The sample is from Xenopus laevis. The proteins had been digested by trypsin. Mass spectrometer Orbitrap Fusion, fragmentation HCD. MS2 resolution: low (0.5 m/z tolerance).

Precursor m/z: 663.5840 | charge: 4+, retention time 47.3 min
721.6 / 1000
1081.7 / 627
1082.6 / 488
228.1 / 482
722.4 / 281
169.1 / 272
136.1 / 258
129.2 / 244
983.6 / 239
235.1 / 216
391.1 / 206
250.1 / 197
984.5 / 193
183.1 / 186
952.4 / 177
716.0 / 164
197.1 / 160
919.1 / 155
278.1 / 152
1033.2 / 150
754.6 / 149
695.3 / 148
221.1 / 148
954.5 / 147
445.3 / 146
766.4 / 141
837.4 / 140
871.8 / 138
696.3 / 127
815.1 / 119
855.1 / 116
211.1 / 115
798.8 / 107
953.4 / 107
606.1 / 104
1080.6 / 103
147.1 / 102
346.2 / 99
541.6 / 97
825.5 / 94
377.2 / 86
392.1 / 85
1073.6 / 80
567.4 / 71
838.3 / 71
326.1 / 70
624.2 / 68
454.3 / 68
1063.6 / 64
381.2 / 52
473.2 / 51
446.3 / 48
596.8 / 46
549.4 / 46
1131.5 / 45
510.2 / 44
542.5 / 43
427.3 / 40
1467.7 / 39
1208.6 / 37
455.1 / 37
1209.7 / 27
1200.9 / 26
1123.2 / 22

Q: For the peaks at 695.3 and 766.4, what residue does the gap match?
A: The peaks are 71.1 apart, matching alanine (A) with residue mass 71.0.

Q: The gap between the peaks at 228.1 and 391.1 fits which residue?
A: With a residue mass of 163.1, tyrosine (Y) matches the gap of 163.0.

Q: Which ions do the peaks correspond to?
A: y1 +K = 147.1; y3 +SF = 381.2; y4 +E = 510.2; y5 +N = 624.2; y6 +A = 695.3; y7 +A = 766.4; y8 +A = 837.4; y9 +D = 952.4; y10 +Q = 1080.6; y11 +K = 1208.6; y14 2+ +EEE = 798.8; y15 2+ +L = 855.1; y16 2+ +K = 919.1; y17 2+ +E = 983.6; y18 2+ +V = 1033.2; y19 2+ +P = 1081.7; y19 3+ = 721.6; y20 2+ +V = 1131.5; y20 3+ = 754.6; b2 +LN = 228.1; b3 +Y = 391.1; b14 3+ = 567.4; y1-H2O = 129.2; b2-NH3 = 211.1; b4-NH3 = 473.2; Imm-Y = 136.1; y8 13C = 838.3; y9 13C = 953.4; y11 13C = 1209.7

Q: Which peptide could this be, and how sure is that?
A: LNYVPVEKLEEEKQDAAANESFK
Certainty: 99%

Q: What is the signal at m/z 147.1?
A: At m/z 147.1: y1, corresponding to the last residue (K), charge 1+.